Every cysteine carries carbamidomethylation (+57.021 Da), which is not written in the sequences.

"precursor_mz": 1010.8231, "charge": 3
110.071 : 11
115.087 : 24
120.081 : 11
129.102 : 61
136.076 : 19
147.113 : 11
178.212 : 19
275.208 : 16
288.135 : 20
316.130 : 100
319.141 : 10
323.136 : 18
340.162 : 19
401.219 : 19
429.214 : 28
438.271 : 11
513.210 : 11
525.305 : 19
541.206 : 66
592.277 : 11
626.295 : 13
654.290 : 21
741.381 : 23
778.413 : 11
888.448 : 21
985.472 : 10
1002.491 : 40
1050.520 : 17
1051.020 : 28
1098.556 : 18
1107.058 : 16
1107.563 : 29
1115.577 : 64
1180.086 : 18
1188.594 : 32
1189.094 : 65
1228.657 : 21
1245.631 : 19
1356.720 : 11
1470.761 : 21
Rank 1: QNPW[+15.9949]IYLNEEEKNQILNFSESYKK, fairly confident
Precursor mass error: -9.8 ppm
Bond coverage: 15 of 23
Neutral mass: 3029.447 Da
Annotation:
110.071 : 11 [unassigned]
115.087 : 24 [unassigned]
120.081 : 11 [immonium F]
129.102 : 61 [y1-H2O]
136.076 : 19 [immonium Y]
147.113 : 11 [y1]
178.212 : 19 [unassigned]
275.208 : 16 [y2]
288.135 : 20 [unassigned]
316.130 : 100 [unassigned]
319.141 : 10 [unassigned]
323.136 : 18 [b3-NH3]
340.162 : 19 [b3]
401.219 : 19 [unassigned]
429.214 : 28 [unassigned]
438.271 : 11 [y3]
513.210 : 11 [unassigned]
525.305 : 19 [y4]
541.206 : 66 [unassigned]
592.277 : 11 [unassigned]
626.295 : 13 [unassigned]
654.290 : 21 [unassigned]
741.381 : 23 [y6]
778.413 : 11 [unassigned]
888.448 : 21 [y7]
985.472 : 10 [y8-NH3]
1002.491 : 40 [y8]
1050.520 : 17 [y17++]
1051.020 : 28 [y17++ 13C]
1098.556 : 18 [y9-NH3]
1107.058 : 16 [y18++]
1107.563 : 29 [y18++ 13C]
1115.577 : 64 [y9]
1180.086 : 18 [b19-H2O++]
1188.594 : 32 [y19++]
1189.094 : 65 [y19++ 13C]
1228.657 : 21 [y10]
1245.631 : 19 [unassigned]
1356.720 : 11 [y11]
1470.761 : 21 [y12]

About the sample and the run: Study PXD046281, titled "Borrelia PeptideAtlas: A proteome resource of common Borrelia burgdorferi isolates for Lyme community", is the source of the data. Source species: Borreliella burgdorferi. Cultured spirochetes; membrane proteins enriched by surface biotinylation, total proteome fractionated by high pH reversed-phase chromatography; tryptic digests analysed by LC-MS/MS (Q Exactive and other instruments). Sample details: run type: fraction series; strain: B31-5A4; extract: total proteome, high pH reversed-phase fractionation; fraction: fraction 6.